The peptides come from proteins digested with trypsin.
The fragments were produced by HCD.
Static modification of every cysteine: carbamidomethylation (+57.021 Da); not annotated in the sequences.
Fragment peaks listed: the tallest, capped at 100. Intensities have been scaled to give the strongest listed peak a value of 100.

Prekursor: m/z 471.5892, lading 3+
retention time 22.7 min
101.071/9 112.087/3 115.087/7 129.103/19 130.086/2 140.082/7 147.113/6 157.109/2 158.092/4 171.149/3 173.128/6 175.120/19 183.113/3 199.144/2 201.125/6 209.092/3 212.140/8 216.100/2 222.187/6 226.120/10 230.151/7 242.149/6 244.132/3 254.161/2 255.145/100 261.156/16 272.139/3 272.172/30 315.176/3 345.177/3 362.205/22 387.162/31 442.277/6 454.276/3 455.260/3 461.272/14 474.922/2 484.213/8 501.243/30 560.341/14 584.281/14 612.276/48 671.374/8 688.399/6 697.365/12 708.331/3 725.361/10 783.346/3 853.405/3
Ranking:
1. [+27.9949]-SRDPQLQVVTNK, medium
2. S[+27.9949]RDPQLQVVTNK, very low
The doubt is over which residue is modified.
Annotated peaks for the first candidate: 101.07 (immonium Q); 112.09 (immonium R-NH3); 129.10 (y1-H2O); 130.09 (y1-NH3); 147.11 (y1); 244.13 (y2-NH3); 261.16 (y2); 272.14 (b2); 345.18 (y3-NH3); 362.21 (y3); 387.16 (b3); 461.27 (y4); 484.21 (b4); 560.34 (y5); 584.28 (a5); 612.28 (b5); 671.37 (y6-NH3); 688.40 (y6); 697.37 (a6); 708.33 (b6-NH3); 725.36 (b6)